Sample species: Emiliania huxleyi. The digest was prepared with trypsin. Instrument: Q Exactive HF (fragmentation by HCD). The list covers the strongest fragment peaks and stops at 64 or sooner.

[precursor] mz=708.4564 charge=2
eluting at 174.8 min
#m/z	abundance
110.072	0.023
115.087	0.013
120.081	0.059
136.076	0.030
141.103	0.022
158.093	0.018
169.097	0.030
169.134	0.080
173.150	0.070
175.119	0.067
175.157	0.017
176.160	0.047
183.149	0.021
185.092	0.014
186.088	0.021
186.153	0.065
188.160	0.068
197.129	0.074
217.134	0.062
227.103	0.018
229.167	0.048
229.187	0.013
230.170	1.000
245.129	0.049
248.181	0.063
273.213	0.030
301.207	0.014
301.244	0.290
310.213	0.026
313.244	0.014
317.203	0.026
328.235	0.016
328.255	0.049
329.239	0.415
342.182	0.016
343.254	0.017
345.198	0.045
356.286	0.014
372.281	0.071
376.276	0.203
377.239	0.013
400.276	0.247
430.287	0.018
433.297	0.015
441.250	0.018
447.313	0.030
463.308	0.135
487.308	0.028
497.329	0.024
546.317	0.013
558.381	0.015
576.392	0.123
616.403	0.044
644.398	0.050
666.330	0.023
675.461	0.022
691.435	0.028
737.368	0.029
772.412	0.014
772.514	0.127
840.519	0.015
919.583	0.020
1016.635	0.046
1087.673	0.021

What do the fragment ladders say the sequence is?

From precursor m/z 708.4564 and charge 2+, the neutral mass comes to 1414.898 Da.

y-ion series, C-terminus onward, starting at 19.018 (water plus a proton):
y1 376.276: +357.258 = K(+229.16)
y2 463.308: +87.032 = S
y3 576.392: +113.084 = L/I
y4 675.461: +99.069 = V
y5 772.514: +97.053 = P
y6 919.583: +147.069 = F
y7 1016.635: +97.052 = P
y8 1087.673: +71.038 = A
From: last y ion; to: whole peptide (MH+); difference: 328.23 = V with the terminal +229.16

b fragments, read from the N-terminus, starting with one proton (1.007):
b1 329.239: +328.232 = V with the terminal +229.16
b2 400.276: +71.037 = A
b3 497.329: +97.053 = P
b4 644.398: +147.069 = F
b6 840.519: +196.121 = possibly P + V
Gap from the last b ion to MH+ - H2O: 557.38 = an open gap

Spectrum assigned to (+229.16)-VAPFPVLSK(+229.16) (calc. 1414.895 Da). The masses do not tell L from I, so that choice is not read from the ladders.

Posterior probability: 99%
Labelled peaks:
mz,ion
120.08,immonium F
141.10,int(AP-CO)
169.10,int(AP)
169.13,int(PV-CO)
197.13,int(PV)
217.13,int(PF-CO)
230.17,whole tag
245.13,int(PF)
301.24,a1
310.21,int(PVL)
329.24,b1
342.18,int(PFP)
372.28,a2
376.28,y1
400.28,b2
441.25,int(PFPV)
463.31,y2
497.33,b3
558.38,y3-H2O
576.39,y3
616.40,a4
644.40,b4
675.46,y4
772.51,y5
840.52,b6
919.58,y6
1016.64,y7
1087.67,y8